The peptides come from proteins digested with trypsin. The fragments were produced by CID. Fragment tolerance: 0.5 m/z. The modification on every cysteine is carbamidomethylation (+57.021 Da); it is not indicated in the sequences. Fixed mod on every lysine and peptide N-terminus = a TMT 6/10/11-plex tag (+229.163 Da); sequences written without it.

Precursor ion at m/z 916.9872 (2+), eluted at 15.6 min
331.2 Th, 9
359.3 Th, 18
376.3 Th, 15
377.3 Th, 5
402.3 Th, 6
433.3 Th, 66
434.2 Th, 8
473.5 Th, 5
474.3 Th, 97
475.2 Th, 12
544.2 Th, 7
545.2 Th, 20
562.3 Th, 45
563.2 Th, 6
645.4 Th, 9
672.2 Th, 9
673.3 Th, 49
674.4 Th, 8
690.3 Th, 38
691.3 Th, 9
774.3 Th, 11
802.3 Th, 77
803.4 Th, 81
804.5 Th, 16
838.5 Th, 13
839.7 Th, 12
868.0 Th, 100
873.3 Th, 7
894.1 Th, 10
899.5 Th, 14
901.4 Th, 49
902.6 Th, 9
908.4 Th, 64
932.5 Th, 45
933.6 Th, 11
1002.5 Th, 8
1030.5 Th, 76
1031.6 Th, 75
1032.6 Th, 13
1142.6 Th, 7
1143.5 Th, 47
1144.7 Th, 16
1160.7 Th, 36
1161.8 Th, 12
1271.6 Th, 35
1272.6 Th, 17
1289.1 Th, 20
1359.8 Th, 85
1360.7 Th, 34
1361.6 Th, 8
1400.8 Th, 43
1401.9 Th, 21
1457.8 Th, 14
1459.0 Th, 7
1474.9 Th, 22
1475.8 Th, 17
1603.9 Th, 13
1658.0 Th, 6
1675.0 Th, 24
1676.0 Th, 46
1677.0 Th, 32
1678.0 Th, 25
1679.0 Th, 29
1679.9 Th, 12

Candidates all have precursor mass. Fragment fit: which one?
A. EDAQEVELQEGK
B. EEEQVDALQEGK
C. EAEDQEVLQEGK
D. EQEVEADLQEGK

Answer A: EDAQEVELQEGK. In terms of matched b and y ions, the counts are 22 for A, 14 for B, 16 for C and 12 for D.

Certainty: firm
Labelled peaks:
331.2 a(1)
359.3 b(1) or y(1)-17
376.3 y(1)
377.3 y(1) M+1
433.3 y(2)
434.2 y(2) M+1
474.3 b(2)
475.2 b(2) M+1
544.2 y(3)-18
545.2 b(3)
562.3 y(3)
563.2 y(3) M+1
645.4 a(4)
673.3 b(4)
674.4 b(4) M+1
690.3 y(4)
691.3 y(4) M+1
774.3 a(5)
802.3 b(5)
803.4 y(5)
804.5 y(5) M+1
873.3 a(6)
901.4 b(6)
902.6 b(6) M+1
908.4 p-18(2+)
932.5 y(6)
933.6 y(6) M+1
1002.5 a(7)
1030.5 b(7)
1031.6 y(7)
1032.6 y(7) M+1
1142.6 y(8)-18
1143.5 b(8)
1144.7 b(8) M+1
1160.7 y(8)
1161.8 y(8) M+1
1271.6 b(9)
1272.6 b(9) M+1
1359.8 y(10)
1360.7 y(10) M+1
1400.8 b(10)
1401.9 b(10) M+1
1457.8 b(11) or y(11)-17
1474.9 y(11)
1475.8 y(11) M+1